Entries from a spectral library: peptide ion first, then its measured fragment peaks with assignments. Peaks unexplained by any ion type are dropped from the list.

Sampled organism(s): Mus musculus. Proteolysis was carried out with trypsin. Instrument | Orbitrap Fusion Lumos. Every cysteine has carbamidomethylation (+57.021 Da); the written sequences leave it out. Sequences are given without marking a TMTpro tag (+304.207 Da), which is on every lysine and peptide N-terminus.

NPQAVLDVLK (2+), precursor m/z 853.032
1. 451.323: 1.00 "y1+"
2. 419.260: 0.99 "b1+"
3. 715.413: 0.50 "b4+"
4. 305.217: 0.49 "intact tag"
5. 297.156: 0.45 "internal-PQA"
6. 814.489: 0.39 "b5+"
7. 564.406: 0.36 "y2+"
8. 891.588: 0.34 "y5+"
Match probability: 0.99

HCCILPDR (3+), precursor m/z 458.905
1. 175.119: 1.00 "y1+"
2. 110.072: 0.97 "H immonium"
3. 442.273: 0.68 "b1+"
4. 387.200: 0.57 "y3+"
5. 500.284: 0.55 "y4+"
6. 305.216: 0.44 "intact tag"
7. 414.276: 0.44 "a1+"
8. 933.434: 0.33 "y7+"
9. 613.369: 0.32 "y5+"
10. 370.175: 0.32 "y3-NH3+"
11. 221.641: 0.27 "b1++"
12. 773.396: 0.23 "y6+"
13. 381.673: 0.21 "b3++"
14. 301.657: 0.16 "b2++"
15. 483.255: 0.14 "y4-NH3+"
16. 274.125: 0.13 "internal-CI"
17. 602.309: 0.12 "b2+"
18. 246.128: 0.11 "internal-CI-CO"
Match probability: 0.99

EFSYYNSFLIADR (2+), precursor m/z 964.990
1. 175.120: 1.00 "y1+"
2. 136.076: 0.47 "Y immonium"
3. 305.216: 0.41 "intact tag"
4. 120.081: 0.28 "F immonium"
5. 434.258: 0.28 "b1+"
6. 831.422: 0.25 "b4+"
7. 668.358: 0.15 "b3+"
8. 406.261: 0.14 "a1+"
9. 994.477: 0.13 "b5+"
10. 158.094: 0.11 "y1-NH3+"
11. 361.187: 0.11 "y3+"
12. 734.423: 0.09 "y6+"
13. 803.433: 0.09 "a4+"
14. 273.121: 0.08 "y2-NH3+"
15. 935.495: 0.08 "y8+"
16. 918.466: 0.08 "y8-NH3+"
17. 112.087: 0.08 "R-NH3 immonium"
18. 344.160: 0.08 "y3-NH3+"
19. 474.270: 0.07 "y4+"
20. 462.236: 0.07 "internal-NSFL"
21. 581.330: 0.07 "b2+"
22. 821.453: 0.07 "y7+"
Match probability: 0.99